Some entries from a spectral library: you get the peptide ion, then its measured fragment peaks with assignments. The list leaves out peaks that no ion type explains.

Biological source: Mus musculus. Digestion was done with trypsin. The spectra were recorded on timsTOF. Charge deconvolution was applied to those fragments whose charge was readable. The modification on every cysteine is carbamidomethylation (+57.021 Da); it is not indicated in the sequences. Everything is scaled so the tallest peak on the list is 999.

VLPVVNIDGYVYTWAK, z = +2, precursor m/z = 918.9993
1624.833 ... 999 = y14
1102.518 ... 415 = y9
1329.646 ... 408 = y11
1428.709 ... 339 = y12
987.493 ... 176 = y8
296.196 ... 169 = internal PVV
1215.607 ... 145 = y10
410.239 ... 124 = internal PVVN
523.324 ... 107 = internal PVVNI
668.337 ... 92 = y5
310.212 ... 73 = b3
638.346 ... 67 = internal PVVNID
505.277 ... 63 = y4
263.138 ... 54 = internal YV
767.408 ... 53 = y6
409.281 ... 50 = b4
404.226 ... 48 = y3
1527.795 ... 36 = y13
804.414 ... 34 = y14-NH3²⁺
508.350 ... 34 = b5
1152.632 ... 30 = b11-NH3
930.474 ... 28 = y7
327.202 ... 25 = internal VNI
381.285 ... 23 = a4
ID confidence: 0.99

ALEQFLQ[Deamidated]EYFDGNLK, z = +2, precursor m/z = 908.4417
1227.593 ... 999 = y10
185.129 ... 930 = b2
157.134 ... 915 = a2
431.261 ... 739 = y4
1114.511 ... 666 = y9
856.424 ... 593 = y7
136.076 ... 593 = imm. Y
240.098 ... 564 = internal EQ-H2O
258.108 ... 556 = internal EQ
985.465 ... 529 = y8
693.358 ... 518 = y6
129.103 ... 389 = y1-H2O
442.228 ... 379 = b4
371.191 ... 370 = internal LEQ
243.133 ... 362 = internal LE
1374.651 ... 340 = y11
1096.495 ... 333 = y9-H2O
546.289 ... 329 = y5
314.170 ... 328 = b3
387.166 ... 282 = internal EQF-H2O
147.113 ... 273 = y1
589.298 ... 259 = b5
215.139 ... 223 = internal LE-CO
228.134 ... 183 = internal NL
200.140 ... 164 = internal NL-CO
405.178 ... 135 = internal EQF
130.087 ... 134 = y1-NH3
ID confidence: 0.99

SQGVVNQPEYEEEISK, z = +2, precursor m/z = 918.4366
1123.515 ... 999 = y9
273.119 ... 520 = b3
1365.619 ... 463 = y11
216.098 ... 388 = b2
1464.686 ... 294 = y12
372.188 ... 279 = b4
344.193 ... 274 = a4
129.102 ... 187 = y1-H2O
777.291 ... 144 = internal PEYEEE
234.145 ... 101 = y2
605.314 ... 98 = y5
1234.553 ... 95 = y10-NH3
147.113 ... 92 = y1
1620.770 ... 89 = y14
734.359 ... 76 = y6
713.360 ... 76 = b7
243.108 ... 75 = internal NQ
227.103 ... 70 = internal PE
136.076 ... 70 = imm. Y
897.420 ... 70 = y7
1251.580 ... 64 = y10
354.178 ... 59 = b4-H2O
519.209 ... 57 = internal PEYE
199.072 ... 51 = b2-NH3
471.255 ... 47 = b5
215.139 ... 42 = internal EI-CO
568.276 ... 36 = b6-NH3
443.260 ... 35 = a5
130.086 ... 33 = y1-NH3
256.165 ... 33 = internal GVV
285.157 ... 32 = internal QGV
201.123 ... 31 = internal IS
355.160 ... 31 = b4-NH3
585.302 ... 30 = b6
243.133 ... 30 = internal EI
1348.589 ... 30 = y11-NH3
ID confidence: 0.99

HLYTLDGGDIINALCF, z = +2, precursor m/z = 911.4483
1383.695 ... 999 = b13
136.076 ... 946 = imm. Y
326.117 ... 783 = y2
1085.528 ... 672 = b10
972.445 ... 513 = b9
133.043 ... 309 = imm. C(cam)
1198.614 ... 305 = b11
299.172 ... 248 = internal INA
166.087 ... 241 = y1
251.150 ... 240 = b2
308.106 ... 240 = y2-H2O
743.375 ... 153 = b6
543.265 ... 149 = b10²⁺
ID confidence: 0.99